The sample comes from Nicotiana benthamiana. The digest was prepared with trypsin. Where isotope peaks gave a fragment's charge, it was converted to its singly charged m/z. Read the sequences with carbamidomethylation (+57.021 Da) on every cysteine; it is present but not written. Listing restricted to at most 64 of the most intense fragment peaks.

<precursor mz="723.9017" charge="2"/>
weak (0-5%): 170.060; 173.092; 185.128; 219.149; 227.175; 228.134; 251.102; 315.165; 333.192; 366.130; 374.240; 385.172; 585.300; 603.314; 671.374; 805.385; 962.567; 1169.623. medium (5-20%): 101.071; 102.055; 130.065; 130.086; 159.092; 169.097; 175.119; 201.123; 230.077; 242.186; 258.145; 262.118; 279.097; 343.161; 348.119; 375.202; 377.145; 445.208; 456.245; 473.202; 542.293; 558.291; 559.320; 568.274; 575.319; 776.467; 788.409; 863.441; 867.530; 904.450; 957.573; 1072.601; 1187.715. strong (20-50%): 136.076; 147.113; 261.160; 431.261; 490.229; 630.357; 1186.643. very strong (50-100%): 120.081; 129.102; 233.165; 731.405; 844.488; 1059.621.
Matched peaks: 147.113 (y1), 374.240 (y3), 431.261 (y4), 559.320 (y5), 630.357 (y6), 731.405 (y7), 844.488 (y8), 957.573 (y9), 1072.601 (y10), 1186.643 (y11), 261.160 (b2), 375.202 (b3), 490.229 (b4), 603.314 (b5), 129.102 (y1-H2O), 130.086 (y1-NH3), 242.186 (y2-H2O), 542.293 (y5-NH3), 1169.623 (y11-NH3), 473.202 (b4-NH3), 585.300 (b5-H2O), 233.165 (a2), 575.319 (a5), 173.092 (TA internal), 227.175 (LL internal), 228.134 (NI internal), 230.077 (ND internal), 262.118 (FN internal), 343.161 (NDL internal), 377.145 (FND internal), 456.245 (NDLL internal), 101.071 (immonium Q), 120.081 (immonium F)
Best candidate: LFNDLLTAQGNIK (prob. 0.99)
Modifications: none; Precursor mass error: +0.7 ppm; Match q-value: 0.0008